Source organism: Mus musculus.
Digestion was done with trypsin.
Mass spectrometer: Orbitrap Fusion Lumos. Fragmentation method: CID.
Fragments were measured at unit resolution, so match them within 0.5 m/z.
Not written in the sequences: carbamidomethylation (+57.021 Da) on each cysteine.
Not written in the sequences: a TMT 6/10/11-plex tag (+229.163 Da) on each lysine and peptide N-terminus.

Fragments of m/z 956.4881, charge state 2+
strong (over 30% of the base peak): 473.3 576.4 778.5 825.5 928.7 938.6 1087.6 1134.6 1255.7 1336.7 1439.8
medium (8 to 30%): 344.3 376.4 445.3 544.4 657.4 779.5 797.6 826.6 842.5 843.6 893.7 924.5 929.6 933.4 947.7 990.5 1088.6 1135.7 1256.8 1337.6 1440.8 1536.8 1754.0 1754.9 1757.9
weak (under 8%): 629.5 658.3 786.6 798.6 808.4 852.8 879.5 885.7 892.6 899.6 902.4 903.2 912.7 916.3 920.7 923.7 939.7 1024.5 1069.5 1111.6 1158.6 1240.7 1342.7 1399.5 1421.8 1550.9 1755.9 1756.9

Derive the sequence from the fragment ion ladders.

The precursor at m/z 956.4881, charge 2+, has a neutral mass of 1910.962 Da.

y ions in order from the C-terminus, measured from water plus a proton (19.018):
y1 376.4: +357.4 = K(+229.16)
y3 576.4: +200.0 = perhaps A + E, or L/I + S, or T + V (order unknown)
y5 778.5: +202.1 = perhaps A + M, or D + S, or T + T (order unknown)
y6 893.7: +115.2 = D
y7 990.5: +96.8 = P
y8 1087.6: +97.1 = P
y9 1158.6: +71.0 = A
y10 1255.7: +97.1 = P
y11 1342.7: +87.0 = S
y12 1439.8: +97.1 = P
Last y ion to whole peptide (MH+): 472.2 = perhaps D + Q, or E + N, or G + W, or R + S, after taking off the terminal +229.16 (order unknown)

b ladder (N-terminus first), start = proton (1.007):
b1 344.3: +343.3 = N with the terminal +229.16
b2 473.3: +129.0 = E
b4 657.4: +184.1 = perhaps A + L/I, or P + S (order unknown)
b6 825.5: +168.1 = perhaps A + P (order unknown)
b 1134.6: +309.1 = a gap (residues unknown)
b 1336.7: +202.1 = perhaps A + M, or D + S, or T + T (order unknown)
b 1536.8: +200.1 = perhaps A + E, or L/I + S, or T + V (order unknown)
Mass difference, last b ion to MH+ minus H2O: 357.2 = K(+229.16)

Putting the steps together: NEPSPAPPD[gap 202.1][gap 200.1]K. This is not a full sequence.

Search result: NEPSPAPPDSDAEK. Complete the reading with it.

SD accounts for the 202.1 gap (calc. 202.059).
AE accounts for the 200.1 gap (calc. 200.080).
The whole peptide comes to 1910.963 Da, against 1910.962 measured.

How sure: secure
Marked peaks:
b1: 344.3
y1: 376.4
a2: 445.3
b2: 473.3
y8++: 544.4
y3: 576.4
a4: 629.5
b4: 657.4
b4 M+1: 658.3
y5: 778.5
y5 M+1: 779.5
a6: 797.6
b6-NH3: 808.4
b6: 825.5
b6 M+1: 826.6
y6: 893.7
parent-H2O++: 947.7
y7: 990.5
y8-H2O: 1069.5
y8: 1087.6
y8 M+1: 1088.6
b9: 1134.6
b9 M+1: 1135.7
y9: 1158.6
y10: 1255.7
y10 M+1: 1256.8
b11: 1336.7
b11 M+1: 1337.6
y11: 1342.7
y12-H2O: 1421.8
y12: 1439.8
y12 M+1: 1440.8
b13: 1536.8
y13-H2O: 1550.9